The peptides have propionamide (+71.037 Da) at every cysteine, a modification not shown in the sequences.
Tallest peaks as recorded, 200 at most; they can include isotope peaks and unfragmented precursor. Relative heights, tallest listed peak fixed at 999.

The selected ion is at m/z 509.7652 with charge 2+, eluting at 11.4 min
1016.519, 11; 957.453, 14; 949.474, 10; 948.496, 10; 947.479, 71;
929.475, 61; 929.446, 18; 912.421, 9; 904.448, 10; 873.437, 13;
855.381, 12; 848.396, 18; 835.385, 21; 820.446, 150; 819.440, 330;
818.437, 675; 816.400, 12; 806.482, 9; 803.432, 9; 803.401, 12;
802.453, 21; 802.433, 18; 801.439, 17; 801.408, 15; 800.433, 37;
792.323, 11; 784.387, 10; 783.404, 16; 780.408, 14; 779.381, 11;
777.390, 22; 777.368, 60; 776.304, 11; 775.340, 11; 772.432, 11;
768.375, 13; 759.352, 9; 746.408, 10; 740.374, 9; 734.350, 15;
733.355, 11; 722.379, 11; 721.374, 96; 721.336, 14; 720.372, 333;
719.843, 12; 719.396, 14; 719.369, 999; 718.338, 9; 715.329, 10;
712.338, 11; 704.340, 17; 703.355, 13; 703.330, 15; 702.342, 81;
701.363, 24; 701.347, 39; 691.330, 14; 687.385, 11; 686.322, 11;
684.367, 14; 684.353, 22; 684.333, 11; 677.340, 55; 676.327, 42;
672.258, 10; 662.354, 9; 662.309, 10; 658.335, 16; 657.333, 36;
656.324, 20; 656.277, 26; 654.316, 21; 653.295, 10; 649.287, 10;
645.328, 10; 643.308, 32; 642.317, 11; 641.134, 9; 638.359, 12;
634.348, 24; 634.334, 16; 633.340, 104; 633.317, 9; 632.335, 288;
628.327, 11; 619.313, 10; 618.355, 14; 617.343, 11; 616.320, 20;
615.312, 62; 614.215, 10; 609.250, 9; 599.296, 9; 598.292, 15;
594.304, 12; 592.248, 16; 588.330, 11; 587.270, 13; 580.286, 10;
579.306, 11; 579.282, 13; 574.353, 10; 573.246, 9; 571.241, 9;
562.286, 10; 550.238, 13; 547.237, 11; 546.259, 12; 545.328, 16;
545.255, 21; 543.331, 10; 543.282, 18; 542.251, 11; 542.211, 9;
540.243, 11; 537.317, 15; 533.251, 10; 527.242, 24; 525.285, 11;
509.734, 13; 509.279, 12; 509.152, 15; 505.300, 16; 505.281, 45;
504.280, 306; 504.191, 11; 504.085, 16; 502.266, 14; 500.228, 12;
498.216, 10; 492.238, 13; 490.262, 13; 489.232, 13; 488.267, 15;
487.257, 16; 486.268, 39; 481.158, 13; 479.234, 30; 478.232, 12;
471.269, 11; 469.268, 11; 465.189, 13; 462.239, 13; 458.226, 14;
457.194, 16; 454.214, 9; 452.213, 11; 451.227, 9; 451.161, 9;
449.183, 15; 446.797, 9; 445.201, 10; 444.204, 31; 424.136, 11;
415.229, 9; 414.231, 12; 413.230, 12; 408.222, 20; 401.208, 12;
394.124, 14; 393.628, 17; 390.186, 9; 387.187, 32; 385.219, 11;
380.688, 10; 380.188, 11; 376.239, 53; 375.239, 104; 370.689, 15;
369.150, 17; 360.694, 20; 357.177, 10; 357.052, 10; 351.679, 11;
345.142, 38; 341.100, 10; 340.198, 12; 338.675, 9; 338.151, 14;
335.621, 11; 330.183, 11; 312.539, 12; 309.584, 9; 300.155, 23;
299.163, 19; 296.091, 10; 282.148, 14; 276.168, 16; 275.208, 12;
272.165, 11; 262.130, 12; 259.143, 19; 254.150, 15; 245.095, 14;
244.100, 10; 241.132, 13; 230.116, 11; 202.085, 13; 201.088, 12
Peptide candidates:
  AEVSQEVTR | confident
Modified residues: none; Elemental formula: C41H71N13O17; Precursor error: +6.6 ppm; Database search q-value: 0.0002; Protein match: Syntaxin-binding protein 1 (STXBP1, P61764); Taxon: Homo sapiens; Precursor neutral mass: 1017.516 Da; Peptide ends: one end was not made by the enzyme; Order not shown by the fragments: T8-R9
Marked peaks: 201.088 -> b2+ | 259.143 -> y2-NH3+ | 272.165 -> a3+ | 276.168 -> y2+ | 282.148 -> b3-H2O+ | 300.155 -> b3+ | 345.142 -> internal-SQE | 351.679 -> y6-NH3++ | 357.177 -> internal-QEV | 375.239 -> y3+ | 376.239 -> y3+ 13C | 387.187 -> b4+ | 401.208 -> y7-NH3++ | 458.226 -> internal-QEVT | 486.268 -> y4-H2O+ | 487.257 -> y4-NH3+ | 498.216 -> b5-NH3+ | 504.280 -> y4+ | 505.281 -> y4+ 13C | 615.312 -> y5-NH3+ | 616.320 -> y5-NH3+ 13C | 632.335 -> y5+ | 633.340 -> y5+ 13C | 634.348 -> y5+ 13C2 | 701.363 -> y6-H2O+ | 702.342 -> y6-NH3+ | 719.369 -> y6+ | 720.372 -> y6+ 13C | 721.374 -> y6+ 13C2 | 722.379 -> y6+ 13C3 | 800.433 -> y7-H2O+ | 801.408 -> y7-NH3+ | 801.439 -> y7-H2O+ 13C | 818.437 -> y7+ | 819.440 -> y7+ 13C | 820.446 -> y7+ 13C2 | 929.475 -> y8-H2O+ | 947.479 -> y8+

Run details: The sample material stems from Homo sapiens. Cleaved with trypsin. Instrument | timsTOF Pro.